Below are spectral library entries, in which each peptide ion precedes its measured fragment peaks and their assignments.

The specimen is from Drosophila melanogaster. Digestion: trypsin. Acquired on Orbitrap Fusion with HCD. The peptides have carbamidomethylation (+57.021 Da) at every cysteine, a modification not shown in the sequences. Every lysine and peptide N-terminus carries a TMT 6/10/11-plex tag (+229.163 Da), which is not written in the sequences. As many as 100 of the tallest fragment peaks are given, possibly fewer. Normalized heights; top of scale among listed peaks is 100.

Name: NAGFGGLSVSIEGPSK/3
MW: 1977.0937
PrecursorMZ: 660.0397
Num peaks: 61
110.071 20
111.824 6
112.317 6
119.021 5
120.081 17 immonium F
124.087 9
132.574 7
136.076 14
143.286 7
143.482 7
148.425 6
159.113 13 int SV-CO
173.128 21 int LS-CO
175.119 7
179.769 7
187.108 10 int SV
191.211 7
201.123 8 int LS
213.372 7
227.963 37
230.169 55 intact tag
256.129 19
280.684 18 y3^2
282.022 6
297.155 9
310.173 12
313.101 6
338.685 18
344.212 8 b1
376.275 38 y1
415.250 11 b2
423.737 7
432.291 9
458.246 11
463.307 22 y2
467.253 12
472.272 20 b3
529.334 8
532.178 7
545.805 9
560.361 57 y3
617.381 90 y4
619.340 23 b4
676.361 24 b5
684.204 7
728.414 17 y5-H2O
733.382 100 b6
746.424 27 y5
818.473 22 a7
846.463 43 b7
915.486 34 b8-H2O
926.844 7
933.496 30 b8
946.540 11 y7
1101.589 27 b10-H2O
1119.599 12 b10
1160.726 7
1187.364 7
1224.213 7
1421.587 7
1774.448 7
How sure: 99%

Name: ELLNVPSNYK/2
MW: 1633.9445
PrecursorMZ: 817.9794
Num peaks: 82
110.071 100
112.087 7
114.298 6
120.081 7
136.075 13 immonium Y
138.055 6
140.409 6
156.802 5
159.076 5
167.110 5
175.119 35
176.160 10
178.794 5
181.391 5
186.153 7
193.270 5
196.063 5
200.139 16
204.086 5
227.960 32
230.169 62 intact tag
249.098 7
276.166 7
289.207 5
317.203 7
326.146 7
331.218 12 a1
344.210 7
355.313 6
359.212 35 b1
376.275 20 y1
430.286 8
444.301 6 a2
472.297 27 b2
473.878 6
474.774 6
488.773 8
497.286 15
501.322 15
534.253 11
539.338 9 y2
542.984 6
547.812 8
553.295 7
561.807 26
572.360 10
585.382 28 b3
629.383 23
663.296 9
664.703 6
671.430 9 a4
692.352 6
699.423 64 b4
742.466 20
770.491 7
773.423 7
776.378 15
784.376 6
798.490 30 b5
820.444 8 y5-NH3
828.515 9
837.467 87 y5
856.507 61
889.456 9
901.399 6
936.535 13 y6
1016.508 11
1017.518 11
1017.870 6
1050.578 6 y7
1095.762 6
1145.556 7
1163.658 7 y8
1216.594 27
1329.676 12
1424.074 6
1476.820 10
1514.324 7
1526.993 7
1555.467 7
1660.715 6
1680.551 6
How sure: 99%

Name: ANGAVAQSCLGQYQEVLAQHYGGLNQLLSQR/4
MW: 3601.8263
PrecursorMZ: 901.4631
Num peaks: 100
110.071 27 immonium H
120.081 32
133.043 15 immonium C(cam)
136.063 4
136.076 23 immonium Y
167.081 5
175.119 12 y1
185.091 4
186.087 8 int GQ
198.087 8 int QS-H2O
199.071 4
200.103 17 int AQ
215.113 4 int NQ-CO
216.098 4 int QS
227.103 4
227.955 8
227.965 9
230.170 26 intact tag
243.110 5 int NQ
246.127 11
248.070 5 int SC
267.109 6
269.124 8
271.177 4
273.135 4
288.574 4
292.129 12 int QY
299.171 11 int VAQ
301.208 4 b1
315.111 5
321.692 12
332.161 4
338.147 6
341.091 4
357.176 4 int QEV
357.211 17
376.276 7
390.209 9 y3
406.039 4
415.251 6 b2
421.172 5 int YQE
472.272 13 b3
492.245 6
503.294 8 y4
513.175 5
515.314 16 a4
531.186 7
532.203 4
543.309 80 b4
614.381 12 a5
626.259 13
642.377 100 b5
644.273 8
686.054 4
693.367 4 y12^2
713.414 47 b6
746.314 5
791.340 7
813.474 4 a7
821.473 4
841.473 23 b7
858.479 7 y7
887.427 4
898.991 5 y16^2
910.492 11 b8-H2O
928.508 13 b8
963.514 7 y17^2
984.539 5
987.404 4
997.525 4
998.527 5
1003.503 5
1028.044 4
1074.020 4
1085.604 28 y10
1088.536 6 b9
1109.576 5
1167.619 5
1201.605 4
1202.117 7
1248.666 29 y11
1385.725 22 y12
1496.762 6 y13-NH3
1513.787 14 y13
1514.786 16 y13 M+1
1555.569 4
1584.821 15 y14
1697.904 10 y15
1698.911 11 y15 M+1
2107.709 4
2239.872 4
2240.148 5
2477.114 4
2492.573 5
2714.597 5
2807.664 5
3356.430 8
3385.190 5
3478.257 5
3644.997 4
How sure: 99%

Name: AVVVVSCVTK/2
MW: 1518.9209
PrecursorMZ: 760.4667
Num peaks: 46
110.071 11
124.087 9
146.118 6
159.092 8
160.247 6
175.119 9
179.782 7
183.149 6
203.073 6
205.302 7
227.961 58
230.170 100 intact tag
238.264 6
248.180 9
258.144 8
269.620 7
273.212 13 a1
301.207 25 b1
334.228 11
365.238 7
376.275 33 y1
400.276 21 b2
447.313 15
477.323 10 y2
499.343 28 b3
515.321 8
550.839 7
586.359 12
598.413 18 b4
678.403 15
687.402 14
697.479 13 b5
713.918 11
722.926 7
736.420 10 y4
823.456 17 y5
826.270 7
828.347 8
858.413 7
917.919 7
1021.590 9 y7
1061.065 7
1095.885 9
1219.731 9 y9
1361.797 11
1365.810 9
How sure: 99%